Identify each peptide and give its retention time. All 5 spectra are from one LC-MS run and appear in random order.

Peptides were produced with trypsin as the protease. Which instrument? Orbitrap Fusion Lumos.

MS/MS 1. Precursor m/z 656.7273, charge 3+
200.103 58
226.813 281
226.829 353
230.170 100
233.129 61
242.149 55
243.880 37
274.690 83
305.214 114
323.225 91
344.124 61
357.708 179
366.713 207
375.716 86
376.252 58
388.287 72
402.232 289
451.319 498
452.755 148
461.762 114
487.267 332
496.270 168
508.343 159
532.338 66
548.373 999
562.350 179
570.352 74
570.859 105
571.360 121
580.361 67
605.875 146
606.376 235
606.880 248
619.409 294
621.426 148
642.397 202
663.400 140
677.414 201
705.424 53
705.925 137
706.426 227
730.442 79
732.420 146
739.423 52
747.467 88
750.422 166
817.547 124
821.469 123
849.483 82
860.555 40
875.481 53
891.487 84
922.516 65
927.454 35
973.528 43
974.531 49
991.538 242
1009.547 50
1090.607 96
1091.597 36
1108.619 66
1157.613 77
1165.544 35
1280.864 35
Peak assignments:
451.319 → y1+
548.373 → y2+
274.690 → y2++
619.409 → y3+
747.467 → y4+
860.555 → y5+
376.252 → b1+
562.350 → b3+
663.400 → b4+
821.469 → b6+
922.516 → b7+
1009.547 → b8+
1108.619 → b9+
730.442 → y4-NH3+
732.420 → b5-H2O+
991.538 → b8-H2O+
1090.607 → b9-H2O+
305.214 → cleaved tag
Call: [TMTpro]-ASVTSATSVIQAPK[TMTpro] - 0.99
RT (min): 61.9

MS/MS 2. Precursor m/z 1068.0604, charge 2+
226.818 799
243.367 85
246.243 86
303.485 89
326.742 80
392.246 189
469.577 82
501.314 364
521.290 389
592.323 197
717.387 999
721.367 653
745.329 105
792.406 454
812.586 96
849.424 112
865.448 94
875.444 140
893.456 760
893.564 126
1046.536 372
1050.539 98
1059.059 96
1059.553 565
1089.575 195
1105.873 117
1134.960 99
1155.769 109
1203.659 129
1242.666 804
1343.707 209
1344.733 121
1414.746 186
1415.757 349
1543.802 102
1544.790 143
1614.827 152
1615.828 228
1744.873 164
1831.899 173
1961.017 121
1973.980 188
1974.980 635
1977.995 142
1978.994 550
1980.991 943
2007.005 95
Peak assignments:
501.314 → y5+
717.387 → y7+
1046.536 → y10+
1242.666 → y12+
1343.707 → y13+
1414.746 → y14+
1543.802 → y15+
1614.827 → y16+
392.246 → b1+
521.290 → b2+
592.323 → b3+
721.367 → b4+
792.406 → b5+
893.456 → b6+
1089.575 → b8+
1961.017 → b17+
875.444 → b6-H2O+
1059.059 → prec-H2O++
1059.553 → prec-NH3++
1615.828 → y16+ iso1
Call: [TMTpro]-SEAEATPVITDSEGVAVR - 0.99
RT (min): 57.6

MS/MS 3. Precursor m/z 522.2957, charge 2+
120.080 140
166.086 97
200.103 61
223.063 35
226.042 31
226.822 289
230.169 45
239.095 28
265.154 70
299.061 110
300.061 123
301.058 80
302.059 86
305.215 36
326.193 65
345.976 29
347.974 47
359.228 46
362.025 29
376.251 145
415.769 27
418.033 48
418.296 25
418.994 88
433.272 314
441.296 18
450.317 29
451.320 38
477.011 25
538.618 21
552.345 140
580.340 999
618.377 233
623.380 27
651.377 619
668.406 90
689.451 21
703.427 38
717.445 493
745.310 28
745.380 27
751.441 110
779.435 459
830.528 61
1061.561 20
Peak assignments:
166.086 → y1+
265.154 → y2+
376.251 → b1+
433.272 → b2+
580.340 → b3+
651.377 → b4+
779.435 → b5+
552.345 → a3+
623.380 → a4+
751.441 → a5+
200.103 → internal AQ
120.080 → imm F
305.215 → cleaved tag
Call: [TMTpro]-AGFAQVF - 0.99
RT (min): 80.8

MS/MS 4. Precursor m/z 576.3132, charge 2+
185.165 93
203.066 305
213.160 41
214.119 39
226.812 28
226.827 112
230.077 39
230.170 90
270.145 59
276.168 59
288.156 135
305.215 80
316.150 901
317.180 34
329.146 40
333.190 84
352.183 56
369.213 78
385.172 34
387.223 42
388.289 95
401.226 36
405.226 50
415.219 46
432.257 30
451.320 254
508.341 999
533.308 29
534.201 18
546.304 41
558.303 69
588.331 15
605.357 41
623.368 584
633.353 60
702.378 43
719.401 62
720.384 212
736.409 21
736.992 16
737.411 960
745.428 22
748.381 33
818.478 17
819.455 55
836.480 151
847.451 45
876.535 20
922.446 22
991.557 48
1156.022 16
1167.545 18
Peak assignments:
451.320 → y1+
508.341 → y2+
623.368 → y3+
737.411 → y4+
369.213 → y4++
836.480 → y5+
203.066 → b2+
316.150 → b3+
415.219 → b4+
605.357 → y3-H2O+
719.401 → y4-H2O+
720.384 → y4-NH3+
819.455 → y5-NH3+
288.156 → a3+
387.223 → a4+
185.165 → internal LV-CO
213.160 → internal LV
214.119 → internal VN
230.077 → internal ND
329.146 → internal VND
305.215 → cleaved tag
Call: SDLVNDGK[TMTpro] - 0.99
RT (min): 36.5

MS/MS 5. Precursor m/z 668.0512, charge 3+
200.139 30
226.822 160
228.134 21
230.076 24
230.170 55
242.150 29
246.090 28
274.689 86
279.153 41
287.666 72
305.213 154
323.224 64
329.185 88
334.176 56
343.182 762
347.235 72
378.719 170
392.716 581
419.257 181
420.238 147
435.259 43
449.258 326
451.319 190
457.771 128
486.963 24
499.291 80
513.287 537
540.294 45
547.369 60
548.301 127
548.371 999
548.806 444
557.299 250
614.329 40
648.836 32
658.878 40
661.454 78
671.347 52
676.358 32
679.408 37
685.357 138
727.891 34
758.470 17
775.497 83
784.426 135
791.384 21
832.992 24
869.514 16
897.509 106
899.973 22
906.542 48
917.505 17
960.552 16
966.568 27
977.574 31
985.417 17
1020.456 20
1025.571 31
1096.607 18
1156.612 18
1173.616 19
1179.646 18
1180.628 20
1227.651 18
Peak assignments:
451.319 → y1+
548.371 → y2+
274.689 → y2++
661.454 → y3+
775.497 → y4+
906.542 → y5+
977.574 → y6+
420.238 → b1+
557.299 → b2+
279.153 → b2++
685.357 → b3+
343.182 → b3++
784.426 → b4+
392.716 → b4++
897.509 → b5+
449.258 → b5++
1025.571 → b6+
513.287 → b6++
1096.607 → b7+
548.806 → b7++
1227.651 → b8+
614.329 → b8++
671.347 → b9++
727.891 → b10++
758.470 → y4-NH3+
960.552 → y6-NH3+
334.176 → b3-H2O++
540.294 → b7-NH3++
869.514 → a5+
200.139 → internal QV-CO
228.134 → internal QV
242.150 → internal LQ
246.090 → internal MN
305.213 → cleaved tag
Call: [TMTpro]-N[Deamidated]HQVLQAMNLPK[TMTpro] - 0.95
RT (min): 64.8